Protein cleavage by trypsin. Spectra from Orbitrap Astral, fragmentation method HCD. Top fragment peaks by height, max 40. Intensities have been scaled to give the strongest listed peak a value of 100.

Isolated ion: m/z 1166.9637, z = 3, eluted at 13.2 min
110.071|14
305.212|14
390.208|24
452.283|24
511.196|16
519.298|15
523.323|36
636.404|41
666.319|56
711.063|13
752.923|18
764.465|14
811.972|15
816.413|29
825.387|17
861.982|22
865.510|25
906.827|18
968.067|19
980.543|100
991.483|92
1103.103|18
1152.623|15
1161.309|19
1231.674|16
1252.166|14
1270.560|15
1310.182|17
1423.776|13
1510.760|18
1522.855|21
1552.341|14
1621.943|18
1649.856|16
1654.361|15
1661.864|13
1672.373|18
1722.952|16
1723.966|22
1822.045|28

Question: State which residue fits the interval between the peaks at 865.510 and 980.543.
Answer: Gap of 115.033 observed, consistent with residue mass 115.027 for aspartate (D).

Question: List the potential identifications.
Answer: [+304.2071]-FAIQTDPNSNDGLVTVVK[+304.2071]PIDFETNR (99%)

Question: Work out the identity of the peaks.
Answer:
mz,ion
305.212,intact tag
390.208,y3
452.283,b1
523.323,b2
636.404,b3
666.319,y5
752.923,y10-18^2+
764.465,b4
861.982,y12^2+
865.510,b5
968.067,y14^2+
980.543,b6
991.483,y8
1423.776,y9
1522.855,y10
1621.943,y11
1654.361,b25-17^2+
1722.952,y12
1723.966,y12 iso1
1822.045,y13

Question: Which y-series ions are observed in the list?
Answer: y3, y5, y8, y9, y10, y11, y12, y13 and y14.

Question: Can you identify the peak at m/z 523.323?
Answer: Ion b2 is the peak at m/z 523.323: the first 2 residues (FA), charge 1+.